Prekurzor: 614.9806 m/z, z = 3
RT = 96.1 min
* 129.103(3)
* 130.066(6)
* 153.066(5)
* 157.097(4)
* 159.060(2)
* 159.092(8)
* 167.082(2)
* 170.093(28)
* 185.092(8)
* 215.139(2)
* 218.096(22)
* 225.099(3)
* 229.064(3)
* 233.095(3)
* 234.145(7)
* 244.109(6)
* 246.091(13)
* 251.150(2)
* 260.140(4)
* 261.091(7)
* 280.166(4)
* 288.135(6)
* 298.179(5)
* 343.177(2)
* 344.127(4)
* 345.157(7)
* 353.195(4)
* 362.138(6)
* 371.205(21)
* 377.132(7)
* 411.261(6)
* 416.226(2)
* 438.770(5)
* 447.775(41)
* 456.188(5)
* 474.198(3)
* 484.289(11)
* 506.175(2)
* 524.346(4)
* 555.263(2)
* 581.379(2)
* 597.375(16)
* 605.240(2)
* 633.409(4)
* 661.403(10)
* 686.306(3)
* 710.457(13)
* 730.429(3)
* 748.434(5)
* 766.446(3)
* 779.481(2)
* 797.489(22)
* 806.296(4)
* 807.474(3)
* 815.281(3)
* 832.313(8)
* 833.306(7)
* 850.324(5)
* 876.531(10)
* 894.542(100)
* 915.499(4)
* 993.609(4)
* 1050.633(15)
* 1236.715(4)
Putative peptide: NMMETWGVPSILLHSK
Probability correct: 99%
Elemental formula: C82H131N21O23S2 | Error: +1.7 ppm | Bond coverage: 13 of 15 | Measured neutral mass: 1841.920 Da | Specificity: one end was not made by the enzyme
Fragment assignments:
* 129.103(3) "y1-H2O"
* 130.066(6) "?"
* 153.066(5) "?"
* 157.097(4) "internal GV"
* 159.060(2) "?"
* 159.092(8) "W immonium"
* 167.082(2) "internal PS-H2O"
* 170.093(28) "?"
* 185.092(8) "internal PS"
* 215.139(2) "?"
* 218.096(22) "a2"
* 225.099(3) "internal HS"
* 229.064(3) "b2-NH3"
* 233.095(3) "internal ME-CO"
* 234.145(7) "y2"
* 244.109(6) "internal WG"
* 246.091(13) "b2"
* 251.150(2) "internal LH"
* 260.140(4) "internal TW-CO"
* 261.091(7) "internal ME"
* 280.166(4) "internal PSI-H2O"
* 288.135(6) "internal TW"
* 298.179(5) "internal PSI"
* 343.177(2) "internal WGV"
* 344.127(4) "internal MET-H2O"
* 345.157(7) "internal TWG"
* 353.195(4) "y3-H2O"
* 362.138(6) "internal MET"
* 371.205(21) "y3"
* 377.132(7) "b3"
* 411.261(6) "internal PSIL"
* 416.226(2) "?"
* 438.770(5) "y8-H2O++"
* 447.775(41) "y8++"
* 456.188(5) "?"
* 474.198(3) "internal ETWG"
* 484.289(11) "y4"
* 506.175(2) "b4"
* 524.346(4) "internal PSILL"
* 555.263(2) "?"
* 581.379(2) "?"
* 597.375(16) "y5"
* 605.240(2) "?"
* 633.409(4) "?"
* 661.403(10) "internal PSILLH"
* 686.306(3) "?"
* 710.457(13) "y6"
* 730.429(3) "?"
* 748.434(5) "?"
* 766.446(3) "?"
* 779.481(2) "y7-H2O"
* 797.489(22) "y7"
* 806.296(4) "?"
* 807.474(3) "?"
* 815.281(3) "?"
* 832.313(8) "b7-H2O"
* 833.306(7) "?"
* 850.324(5) "b7"
* 876.531(10) "y8-H2O"
* 894.542(100) "y8"
* 915.499(4) "?"
* 993.609(4) "y9"
* 1050.633(15) "y10"
* 1236.715(4) "y11"

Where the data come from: Taxonomy: Moorella thermoacetica ATCC 39073. The sample: strain: ATCC 39073. Protein digestion was performed with trypsin. Fragment spectra were generated by HCD and measured on Orbitrap Fusion Lumos.